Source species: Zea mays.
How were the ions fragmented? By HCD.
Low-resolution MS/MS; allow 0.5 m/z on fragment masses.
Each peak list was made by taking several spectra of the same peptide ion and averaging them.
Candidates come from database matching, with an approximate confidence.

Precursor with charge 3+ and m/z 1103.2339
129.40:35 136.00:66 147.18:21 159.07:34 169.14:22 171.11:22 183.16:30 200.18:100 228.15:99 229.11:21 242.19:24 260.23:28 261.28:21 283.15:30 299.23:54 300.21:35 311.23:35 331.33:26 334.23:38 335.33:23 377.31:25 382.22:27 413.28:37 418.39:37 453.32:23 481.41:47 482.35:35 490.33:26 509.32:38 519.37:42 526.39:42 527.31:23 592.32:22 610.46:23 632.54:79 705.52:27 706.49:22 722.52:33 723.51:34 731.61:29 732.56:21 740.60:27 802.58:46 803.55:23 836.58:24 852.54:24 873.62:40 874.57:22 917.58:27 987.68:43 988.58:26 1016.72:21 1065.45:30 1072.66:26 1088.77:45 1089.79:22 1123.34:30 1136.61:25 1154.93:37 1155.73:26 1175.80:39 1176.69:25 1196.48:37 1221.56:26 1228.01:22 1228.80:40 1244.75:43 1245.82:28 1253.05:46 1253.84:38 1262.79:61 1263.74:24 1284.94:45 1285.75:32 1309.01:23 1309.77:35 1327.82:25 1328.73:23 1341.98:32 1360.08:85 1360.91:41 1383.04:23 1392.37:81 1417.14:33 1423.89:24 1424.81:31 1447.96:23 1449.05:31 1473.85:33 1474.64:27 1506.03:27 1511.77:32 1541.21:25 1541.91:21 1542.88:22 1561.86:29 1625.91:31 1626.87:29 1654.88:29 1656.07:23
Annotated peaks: 147.18 = y(1) +K, 331.33 = y(3) +AL, 418.39 = y(4) +S, 519.37 = y(5) +T, 632.54 = y(6) +L, 731.61 = y(7) +V, 802.58 = y(8) +A, 873.62 = y(9) +A, 987.68 = y(10) +N, 1088.77 = y(11) +T, 1175.80 = y(12) +S, 1262.79 = y(13) +S, 705.52 = y(14)++ +M[Oxidation], 1154.93 = y(22)++, 1228.01 = y(23)++ +M[Oxidation], 1284.94 = y(24)++ +I, 1541.21 = y(29)++, 1065.45 = y(30)+++ +L, 228.15 = b(2) +NL, 299.23 = b(3) +A, 413.28 = b(4) +N, 526.39 = b(5) +L, 740.60 = b(7) +TL, 1327.82 = b(12), 1541.91 = b(14) +DV, 1654.88 = b(15) +I, 242.19 = y(2)-H2O, 509.32 = b(5)-NH3, 610.46 = b(6)-NH3, 723.51 = b(7)-NH3, 836.58 = b(8)-NH3, 1309.77 = b(12)-H2O, 1424.81 = b(13)-H2O, 200.18 = a(2), 260.23 = y(2) or y(5)++, 1244.75 = b(23)-H2O++ or y(13)-H2O, 803.55 = y(8) iso1, 874.57 = y(9) iso1, 988.58 = y(10) iso1, 1089.79 = y(11) iso1, 1176.69 = y(12) iso1, 1263.74 = y(13) iso1, 1328.73 = b(12) iso1, 1542.88 = b(14) iso1, 1656.07 = b(15) iso1
ID: NLANLTLIM[Oxidation]GNRDVIDEM[Oxidation]SSTNAAVLTSALK
P(correct): 99%
Close rivals: none in contention
Mods: oxidation on M9 and oxidation on M18
Calculated mass: 3306.6799 Da
Share of listed intensity explained: 48%
Bond coverage: 24 of 30
Residues whose order the peaks leave open: T6-L7, G10-R12, D13-V14, D16-E17, A29-L30